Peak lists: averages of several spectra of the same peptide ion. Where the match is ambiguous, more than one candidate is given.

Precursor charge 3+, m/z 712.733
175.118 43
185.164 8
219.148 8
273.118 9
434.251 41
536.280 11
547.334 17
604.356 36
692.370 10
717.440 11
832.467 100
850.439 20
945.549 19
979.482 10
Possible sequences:
1. (itraq8)-ELGIDLVIEGTGVFVDR, probability 0.50
2. (itraq8)-ELGIDIVIEGTGVFVDR, probability 0.50
Leucine and isoleucine cannot be told apart here.
Annotated peaks, taking the likeliest candidate:
- y1 +R, 175.118
- y4 +FVD, 536.280
- y6 +GV, 692.370
- y8 +GT, 850.439
- y9 +E, 979.482
- b1 +(itraq8)-E, 434.251
- b2 +L, 547.334
- b3 +G, 604.356
- b4 +I, 717.440
- b5 +D, 832.467
- b6 +L, 945.549
- y2-NH3, 273.118

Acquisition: Sample origin: Arabidopsis thaliana. Frag. method: HCD.